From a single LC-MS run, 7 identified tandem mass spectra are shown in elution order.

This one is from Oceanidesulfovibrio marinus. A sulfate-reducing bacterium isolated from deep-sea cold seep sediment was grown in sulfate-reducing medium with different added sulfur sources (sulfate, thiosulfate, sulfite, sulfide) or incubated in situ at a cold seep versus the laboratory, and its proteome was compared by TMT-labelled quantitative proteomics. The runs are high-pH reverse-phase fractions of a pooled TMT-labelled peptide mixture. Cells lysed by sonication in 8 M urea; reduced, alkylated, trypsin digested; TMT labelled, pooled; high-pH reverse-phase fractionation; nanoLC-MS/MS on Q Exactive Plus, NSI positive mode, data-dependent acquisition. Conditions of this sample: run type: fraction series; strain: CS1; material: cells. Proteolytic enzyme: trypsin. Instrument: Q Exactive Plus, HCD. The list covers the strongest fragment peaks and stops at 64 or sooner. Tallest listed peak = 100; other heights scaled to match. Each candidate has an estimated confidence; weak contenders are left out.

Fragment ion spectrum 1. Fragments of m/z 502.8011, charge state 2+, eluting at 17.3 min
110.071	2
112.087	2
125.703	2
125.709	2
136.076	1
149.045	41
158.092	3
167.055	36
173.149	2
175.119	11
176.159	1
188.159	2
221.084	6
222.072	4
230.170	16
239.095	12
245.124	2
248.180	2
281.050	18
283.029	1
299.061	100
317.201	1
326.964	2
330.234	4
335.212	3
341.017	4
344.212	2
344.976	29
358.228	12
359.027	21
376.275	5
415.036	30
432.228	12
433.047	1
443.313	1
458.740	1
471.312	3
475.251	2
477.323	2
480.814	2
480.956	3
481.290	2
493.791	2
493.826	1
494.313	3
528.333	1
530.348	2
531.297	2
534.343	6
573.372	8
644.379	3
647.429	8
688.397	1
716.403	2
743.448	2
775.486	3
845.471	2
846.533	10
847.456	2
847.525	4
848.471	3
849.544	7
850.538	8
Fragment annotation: whole tag = 230.17 | b2 = 432.23 | y1 = 175.12 | y5 = 573.37 | y1-17 = 158.09 | b4 = 644.38 | y2-17 = 245.12 | prec-18^2+ = 493.79 | imm. R-17 = 112.09 | b3 = 531.30 | b5 = 743.45 | y6 = 688.40 | b1 = 317.20
Assignment: [TMT6plex]-SN[Deamidated]VIVSR [85%]
Matched intensity: 13%
Precursor neutral mass: 1003.588 Da

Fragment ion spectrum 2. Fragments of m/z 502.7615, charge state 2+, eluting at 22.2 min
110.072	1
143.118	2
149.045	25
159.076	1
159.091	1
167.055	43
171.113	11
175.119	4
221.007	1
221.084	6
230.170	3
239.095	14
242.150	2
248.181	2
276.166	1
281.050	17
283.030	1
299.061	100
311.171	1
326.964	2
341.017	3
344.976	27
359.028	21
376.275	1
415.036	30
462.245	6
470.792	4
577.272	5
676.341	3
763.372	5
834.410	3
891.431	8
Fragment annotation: b2 = 171.11 | y8 = 891.43 | y3 = 462.25 | y4 = 577.27 | y6 = 763.37 | y1 = 175.12 | y7 = 834.41 | y5 = 676.34 | a2 = 143.12 | b3 = 242.15 | imm. W = 159.09 | y2 = 276.17 | b4-18 = 311.17
Assignment: LGASVDWTR [90%]
Matched intensity: 15%
Precursor neutral mass: 1003.508 Da

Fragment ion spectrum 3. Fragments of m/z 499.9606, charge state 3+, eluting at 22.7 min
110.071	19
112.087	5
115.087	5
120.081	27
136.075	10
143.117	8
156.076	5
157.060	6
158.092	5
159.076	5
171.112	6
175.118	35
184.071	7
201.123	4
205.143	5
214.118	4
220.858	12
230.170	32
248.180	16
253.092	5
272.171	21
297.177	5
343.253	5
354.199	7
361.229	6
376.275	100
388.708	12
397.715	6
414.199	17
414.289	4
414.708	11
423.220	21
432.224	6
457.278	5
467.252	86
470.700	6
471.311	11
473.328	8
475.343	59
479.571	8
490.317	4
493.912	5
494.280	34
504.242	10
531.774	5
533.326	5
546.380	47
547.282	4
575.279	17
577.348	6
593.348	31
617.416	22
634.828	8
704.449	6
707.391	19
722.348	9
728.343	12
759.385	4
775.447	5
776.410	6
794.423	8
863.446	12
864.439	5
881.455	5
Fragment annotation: y1 = 376.28 | y2 = 475.34 | y3 = 546.38 | b2 = 494.28 | whole tag = 230.17 | b3 = 593.35 | y4 = 617.42 | b4 = 707.39 | b6-18 = 863.45 | imm. Y = 136.08 | b5 = 794.42 | b5-18 = 776.41 | y5 = 704.45 | b6 = 881.46
Assignment: [TMT6plex]-TYVNSSAAVK[TMT6plex] [99%]
Matched intensity: 43%
Precursor neutral mass: 1496.860 Da

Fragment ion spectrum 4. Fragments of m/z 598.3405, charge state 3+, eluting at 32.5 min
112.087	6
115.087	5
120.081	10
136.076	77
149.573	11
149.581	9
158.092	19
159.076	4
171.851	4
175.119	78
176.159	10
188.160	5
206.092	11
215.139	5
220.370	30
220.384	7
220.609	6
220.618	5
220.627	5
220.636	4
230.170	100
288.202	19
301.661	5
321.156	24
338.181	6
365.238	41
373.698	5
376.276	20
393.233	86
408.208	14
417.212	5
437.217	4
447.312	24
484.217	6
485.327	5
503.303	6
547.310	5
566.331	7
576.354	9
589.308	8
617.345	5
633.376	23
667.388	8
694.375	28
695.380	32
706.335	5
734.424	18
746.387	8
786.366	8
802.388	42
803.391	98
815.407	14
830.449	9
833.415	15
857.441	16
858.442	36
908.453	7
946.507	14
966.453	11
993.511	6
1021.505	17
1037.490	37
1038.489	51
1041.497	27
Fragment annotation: whole tag = 230.17 | y2 = 447.31 | y4 = 633.38 | y1 = 376.28 | y5 = 734.42 | b6 = 833.42 | b7 = 946.51 | b6-18 = 815.41 | y3 = 576.35 | b5 = 746.39 | b3 = 503.30 | b4 = 617.35
Assignment: [TMT6plex]-SSVNESLLTGEAK[TMT6plex] [99%]
Matched intensity: 21%
Precursor neutral mass: 1792.000 Da

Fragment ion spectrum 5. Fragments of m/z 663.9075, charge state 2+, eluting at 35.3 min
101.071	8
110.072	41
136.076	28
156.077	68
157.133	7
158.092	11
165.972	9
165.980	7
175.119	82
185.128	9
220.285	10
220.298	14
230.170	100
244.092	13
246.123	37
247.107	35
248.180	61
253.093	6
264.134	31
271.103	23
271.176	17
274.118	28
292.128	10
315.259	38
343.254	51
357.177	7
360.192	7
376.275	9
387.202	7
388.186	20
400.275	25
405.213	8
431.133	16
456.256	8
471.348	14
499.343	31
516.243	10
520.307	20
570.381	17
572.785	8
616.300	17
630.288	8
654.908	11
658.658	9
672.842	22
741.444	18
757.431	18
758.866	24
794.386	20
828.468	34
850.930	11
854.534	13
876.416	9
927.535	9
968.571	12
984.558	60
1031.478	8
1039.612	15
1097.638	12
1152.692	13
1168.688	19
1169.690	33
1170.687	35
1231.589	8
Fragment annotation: whole tag = 230.17 | y1 = 175.12 | y11 = 984.56 | b1 = 343.25 | a1 = 315.26 | y9 = 828.47 | b3 = 499.34 | b2 = 400.28 | y8 = 757.43 | b7 = 741.44 | b4 = 570.38 | y2-17 = 271.18 | b10 = 1039.61 | a3 = 471.35 | b8 = 854.53 | b11 = 1152.69 | b9 = 968.57 | y1-17 = 158.09 | y10 = 927.54 | y4-17 = 456.26
Assignment: [TMT6plex]-IGVAGGGINALR [99%]
Matched intensity: 42%
Precursor neutral mass: 1325.800 Da

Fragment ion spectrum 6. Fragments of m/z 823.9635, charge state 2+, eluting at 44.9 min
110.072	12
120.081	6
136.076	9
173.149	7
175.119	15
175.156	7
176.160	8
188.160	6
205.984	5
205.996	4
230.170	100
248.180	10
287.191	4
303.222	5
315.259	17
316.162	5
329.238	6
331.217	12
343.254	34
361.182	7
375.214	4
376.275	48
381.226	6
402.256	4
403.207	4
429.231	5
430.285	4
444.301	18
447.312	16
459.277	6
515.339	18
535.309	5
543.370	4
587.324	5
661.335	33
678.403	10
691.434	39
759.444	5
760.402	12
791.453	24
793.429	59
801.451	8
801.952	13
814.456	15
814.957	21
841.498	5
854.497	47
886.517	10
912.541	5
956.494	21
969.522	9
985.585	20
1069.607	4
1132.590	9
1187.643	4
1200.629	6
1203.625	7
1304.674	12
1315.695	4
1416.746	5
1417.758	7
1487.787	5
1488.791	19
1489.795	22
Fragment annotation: whole tag = 230.17 | b4 = 661.34 | prec-18^2+ 13C = 814.96 | y9 = 985.59 | y1 = 175.12 | prec-18^2+ = 814.46 | b1 = 331.22 | b5 = 760.40 | y8 = 886.52 | b2 = 459.28 | a1 = 303.22 | y3-17 = 316.16 | b8 = 1069.61 | y12 = 1315.70 | y11 = 1187.64
Assignment: [TMT6plex]-TQSDVPVLMLTGR selected as M+1 [99%]
Matched intensity: 30%
Precursor neutral mass: 1645.912 Da (M+1 peak)

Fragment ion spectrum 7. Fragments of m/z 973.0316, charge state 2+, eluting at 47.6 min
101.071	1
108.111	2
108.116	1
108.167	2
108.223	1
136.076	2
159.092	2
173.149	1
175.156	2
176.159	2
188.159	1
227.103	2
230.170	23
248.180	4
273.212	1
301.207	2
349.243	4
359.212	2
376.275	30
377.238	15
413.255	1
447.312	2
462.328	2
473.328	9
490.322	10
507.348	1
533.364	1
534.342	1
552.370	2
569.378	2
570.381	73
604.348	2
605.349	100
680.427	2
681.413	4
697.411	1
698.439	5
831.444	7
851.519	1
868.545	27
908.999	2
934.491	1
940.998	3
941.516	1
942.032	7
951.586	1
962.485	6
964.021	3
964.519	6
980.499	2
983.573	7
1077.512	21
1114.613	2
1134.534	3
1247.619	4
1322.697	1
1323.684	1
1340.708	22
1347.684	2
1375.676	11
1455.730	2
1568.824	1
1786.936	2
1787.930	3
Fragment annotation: b3 = 605.35 | y3 = 570.38 | y1 = 376.28 | y6 = 868.55 | whole tag = 230.17 | y10 = 1340.71 | b7 = 1077.51 | b1 = 377.24 | b10 = 1375.68 | b2 = 490.32 | y2 = 473.33 | y7 = 983.57 | b5 = 831.44 | b6 = 962.49 | prec-17^2+ = 964.52 | y4 = 698.44 | b9 = 1247.62 | y4-17 = 681.41 | a1 = 349.24 | prec-18^2+ = 964.02 | b8 = 1134.53 | a2 = 462.33 | y4-18 = 680.43 | y8 = 1114.61 | int. PE = 227.10 | y3-18 = 552.37 | y11 = 1455.73 | a10 = 1347.68 | y12 = 1568.82 | y10-18 = 1322.70 | y10-17 = 1323.68 | a6 = 934.49 | imm. Q = 101.07 | y6-17 = 851.52
Assignment: [TMT6plex]-FLDPEMN[Deamidated]GIQPPK[TMT6plex] [99%]
Matched intensity: 88%
Precursor neutral mass: 1944.049 Da